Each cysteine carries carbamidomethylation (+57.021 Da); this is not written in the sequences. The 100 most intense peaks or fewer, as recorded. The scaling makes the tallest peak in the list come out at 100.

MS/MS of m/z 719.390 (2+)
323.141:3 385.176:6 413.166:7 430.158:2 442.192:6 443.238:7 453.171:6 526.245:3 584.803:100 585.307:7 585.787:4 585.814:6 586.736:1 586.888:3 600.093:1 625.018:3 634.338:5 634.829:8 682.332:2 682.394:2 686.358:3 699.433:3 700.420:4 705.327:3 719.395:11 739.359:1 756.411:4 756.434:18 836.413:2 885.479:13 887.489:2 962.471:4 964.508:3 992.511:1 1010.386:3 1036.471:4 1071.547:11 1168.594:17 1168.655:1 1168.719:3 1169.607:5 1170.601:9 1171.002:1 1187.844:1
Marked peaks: 756.43 = y8 | 885.48 = y9 +E | 443.24 = y9(2+) | 1071.55 = y11 +GE | 1168.59 = y12 +P | 584.80 = y12(2+) | 634.34 = y13(2+) +V | 682.33 = b7 | 739.36 = b8 +G | 836.41 = b9 +P | 992.51 = b11 +GV | 682.39 = y7-NH3 | 964.51 = a11 | 413.17 = int(PGEE) | 585.31 = y12(2+) M+1 | 585.81 = y12(2+) M+2 | 1169.61 = y12 M+1
Candidates, best first:
1) LGVPGEEGPGVLSAR (confidence 99%)
Modified residues: none
Elemental formula: C62H104N18O21
Share of listed intensity explained: 67%
Bond coverage: 8 of 14
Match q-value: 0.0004
Organism: Chlamydomonas reinhardtii
Observed mass: 1436.765 Da

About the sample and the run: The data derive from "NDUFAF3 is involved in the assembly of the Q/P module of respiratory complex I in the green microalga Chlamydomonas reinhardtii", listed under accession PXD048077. Organism: Chlamydomonas reinhardtii. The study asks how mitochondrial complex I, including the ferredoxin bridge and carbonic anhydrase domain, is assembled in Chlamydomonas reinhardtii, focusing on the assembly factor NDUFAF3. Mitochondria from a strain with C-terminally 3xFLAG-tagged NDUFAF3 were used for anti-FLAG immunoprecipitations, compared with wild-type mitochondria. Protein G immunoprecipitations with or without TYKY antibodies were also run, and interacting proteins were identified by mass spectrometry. Peptides were produced with trypsin as the protease. The instrument was Q Exactive.